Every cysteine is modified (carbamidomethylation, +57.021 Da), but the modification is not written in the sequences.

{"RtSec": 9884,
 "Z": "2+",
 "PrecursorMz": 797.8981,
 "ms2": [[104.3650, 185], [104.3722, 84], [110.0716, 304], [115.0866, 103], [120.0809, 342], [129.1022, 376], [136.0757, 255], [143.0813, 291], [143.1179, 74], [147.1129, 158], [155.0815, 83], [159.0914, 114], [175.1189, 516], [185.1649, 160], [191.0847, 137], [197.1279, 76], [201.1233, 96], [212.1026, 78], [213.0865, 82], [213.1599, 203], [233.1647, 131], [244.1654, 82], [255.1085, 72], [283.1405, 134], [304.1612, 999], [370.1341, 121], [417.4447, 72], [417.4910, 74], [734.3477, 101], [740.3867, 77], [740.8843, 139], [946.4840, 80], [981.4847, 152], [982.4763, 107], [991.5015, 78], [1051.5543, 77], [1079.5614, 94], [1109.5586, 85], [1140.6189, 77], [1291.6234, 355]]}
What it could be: {"DRDVYLVFAPDER": "99%"}
PTMs: none | Chemical formula: C71H107N19O23 | Calculated mass: 1593.7787 Da | Precursor mass error: +1.8 ppm | Intensity explained: 54% | Backbone bonds with an ion: 7 of 12 | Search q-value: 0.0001 | Precursor neutral mass: 1593.782 Da | Residues whose order the peaks leave open: R2-V4, L6-V7, F8-A9, P10-D11
Ion assignments:
- 304.16: y2
- 175.12: y1
- 1291.62: b11
- 120.08: Imm-F
- 136.08: Imm-Y
- 213.16: LV internal
- 185.16: LV-CO internal
- 370.13: b3-NH3
- 734.35: y6
- 1079.56: b9
- 1109.56: y9
- 213.09: PD internal
- 946.48: y8
- 991.50: b8-NH3
- 1051.55: a9
- 740.39: y12 2+
- 255.11: b2-NH3

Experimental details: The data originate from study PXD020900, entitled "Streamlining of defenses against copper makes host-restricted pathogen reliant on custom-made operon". Organism(s): Bordetella bronchiseptica. Conditions of this sample: material: cells; medium: Stainer-Scholte medium. The digestion used trypsin. The mass spectrometer was Q Exactive.